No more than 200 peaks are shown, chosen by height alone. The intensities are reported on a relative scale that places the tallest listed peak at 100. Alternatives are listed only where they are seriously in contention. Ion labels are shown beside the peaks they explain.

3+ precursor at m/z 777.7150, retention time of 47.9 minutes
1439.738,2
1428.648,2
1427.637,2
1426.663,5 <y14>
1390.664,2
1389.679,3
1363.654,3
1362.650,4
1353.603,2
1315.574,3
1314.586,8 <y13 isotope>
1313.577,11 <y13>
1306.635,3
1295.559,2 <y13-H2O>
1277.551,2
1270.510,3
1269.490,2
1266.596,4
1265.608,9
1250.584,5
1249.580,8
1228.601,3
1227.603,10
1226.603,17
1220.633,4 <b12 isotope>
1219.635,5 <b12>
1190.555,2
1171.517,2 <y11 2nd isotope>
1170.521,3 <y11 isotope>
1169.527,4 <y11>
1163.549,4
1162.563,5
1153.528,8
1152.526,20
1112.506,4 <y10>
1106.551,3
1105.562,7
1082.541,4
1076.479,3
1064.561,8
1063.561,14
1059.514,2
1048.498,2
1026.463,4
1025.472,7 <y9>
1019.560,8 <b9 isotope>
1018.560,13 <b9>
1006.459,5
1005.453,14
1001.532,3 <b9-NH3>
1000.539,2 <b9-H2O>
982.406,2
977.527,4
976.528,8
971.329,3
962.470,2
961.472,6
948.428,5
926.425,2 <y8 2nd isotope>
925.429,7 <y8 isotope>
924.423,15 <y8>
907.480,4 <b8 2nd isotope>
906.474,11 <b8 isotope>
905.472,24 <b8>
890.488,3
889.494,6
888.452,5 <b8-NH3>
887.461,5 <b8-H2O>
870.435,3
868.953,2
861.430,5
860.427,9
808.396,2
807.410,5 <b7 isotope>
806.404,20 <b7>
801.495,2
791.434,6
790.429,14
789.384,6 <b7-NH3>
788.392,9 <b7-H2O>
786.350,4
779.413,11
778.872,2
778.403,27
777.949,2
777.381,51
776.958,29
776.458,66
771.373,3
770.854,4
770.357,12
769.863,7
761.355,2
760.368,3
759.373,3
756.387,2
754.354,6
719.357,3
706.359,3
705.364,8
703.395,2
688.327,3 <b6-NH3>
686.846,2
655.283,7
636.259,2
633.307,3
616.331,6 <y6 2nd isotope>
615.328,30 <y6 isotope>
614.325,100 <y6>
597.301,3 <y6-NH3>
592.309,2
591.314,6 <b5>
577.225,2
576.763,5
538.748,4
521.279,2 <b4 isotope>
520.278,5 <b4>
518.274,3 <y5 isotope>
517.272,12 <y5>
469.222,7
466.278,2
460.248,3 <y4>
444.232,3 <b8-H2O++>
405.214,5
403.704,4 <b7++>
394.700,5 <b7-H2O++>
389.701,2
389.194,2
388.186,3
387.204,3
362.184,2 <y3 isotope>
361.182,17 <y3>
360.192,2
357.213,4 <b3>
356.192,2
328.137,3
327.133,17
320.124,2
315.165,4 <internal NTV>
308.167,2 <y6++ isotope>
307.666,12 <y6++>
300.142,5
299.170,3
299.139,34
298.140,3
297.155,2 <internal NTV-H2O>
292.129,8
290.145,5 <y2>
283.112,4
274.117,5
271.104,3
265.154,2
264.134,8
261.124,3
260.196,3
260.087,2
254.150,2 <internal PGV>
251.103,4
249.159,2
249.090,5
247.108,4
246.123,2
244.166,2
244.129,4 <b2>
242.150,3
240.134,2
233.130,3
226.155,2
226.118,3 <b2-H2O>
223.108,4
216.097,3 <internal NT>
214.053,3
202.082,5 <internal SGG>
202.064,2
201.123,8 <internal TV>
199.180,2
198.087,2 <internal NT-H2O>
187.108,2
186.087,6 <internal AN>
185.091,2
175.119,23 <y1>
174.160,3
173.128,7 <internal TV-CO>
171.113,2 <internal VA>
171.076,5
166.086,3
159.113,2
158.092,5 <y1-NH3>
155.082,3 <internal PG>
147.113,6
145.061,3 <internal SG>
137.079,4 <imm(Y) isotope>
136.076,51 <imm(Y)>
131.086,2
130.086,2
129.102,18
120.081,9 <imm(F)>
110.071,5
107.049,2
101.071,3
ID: KDLYANTVLSGGSTM[Dioxidation]FPGVADR
Confidence: 0.90
Close rivals: n/a
PTMs: dioxidation on M15
Chemical formula: C100H159N27O35S
Precursor mass error: +0.8 ppm
Share of listed intensity explained: 42%
Backbone bonds with an ion: 17 of 21
Neutral mass: 2330.123 Da
Order not fixed by the main ion series: K1-D2, N6-T7, S10-G11, M15-F16

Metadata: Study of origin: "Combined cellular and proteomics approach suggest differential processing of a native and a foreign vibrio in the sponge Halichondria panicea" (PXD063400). Protease: trypsin. Instrument and fragmentation method: Q Exactive Plus, HCD.